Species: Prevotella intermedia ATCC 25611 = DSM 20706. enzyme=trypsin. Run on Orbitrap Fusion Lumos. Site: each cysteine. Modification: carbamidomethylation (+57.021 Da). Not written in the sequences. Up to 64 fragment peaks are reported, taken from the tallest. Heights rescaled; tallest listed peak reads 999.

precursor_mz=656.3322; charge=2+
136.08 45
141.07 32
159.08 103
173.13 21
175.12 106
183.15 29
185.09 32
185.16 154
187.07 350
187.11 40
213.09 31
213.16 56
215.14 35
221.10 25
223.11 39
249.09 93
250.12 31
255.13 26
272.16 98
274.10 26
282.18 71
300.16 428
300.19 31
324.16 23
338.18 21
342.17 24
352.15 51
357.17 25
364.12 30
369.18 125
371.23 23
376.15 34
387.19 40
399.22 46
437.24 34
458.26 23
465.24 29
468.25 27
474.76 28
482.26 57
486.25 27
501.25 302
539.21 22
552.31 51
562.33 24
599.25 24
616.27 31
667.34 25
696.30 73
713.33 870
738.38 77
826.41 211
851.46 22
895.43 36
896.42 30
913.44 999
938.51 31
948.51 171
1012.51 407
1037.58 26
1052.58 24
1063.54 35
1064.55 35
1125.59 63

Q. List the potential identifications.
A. GEIVSLPDYYR [confident]

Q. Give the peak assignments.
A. 175.12 [y1], 338.18 [y2], 501.25 [y3], 616.27 [y4], 713.33 [y5], 357.17 [y5++], 826.41 [y6], 913.44 [y7], 1012.51 [y8], 1125.59 [y9], 187.07 [b2], 300.16 [b3], 399.22 [b4], 486.25 [b5], 599.25 [y4-NH3], 696.30 [y5-NH3], 895.43 [y7-H2O], 468.25 [b5-H2O], 159.08 [a2], 272.16 [a3], 371.23 [a4], 458.26 [a5], 185.09 [internal PD-CO], 185.16 [internal IV-CO], 187.11 [internal VS], 213.09 [internal PD], 213.16 [internal IV], 282.18 [internal IVS-H2O], 300.19 [internal IVS], 376.15 [internal PDY], 539.21 [internal PDYY], 136.08 [imm(Y)]
Probable co-eluting peptide: M(ox)TDPIADYLTR (2+), giving 249.09 [b2], 364.12 [b3], 552.31 [y4], 667.34 [y5], 738.38 [y6], 851.46 [y7], 948.51 [y8], 1063.54 [y9]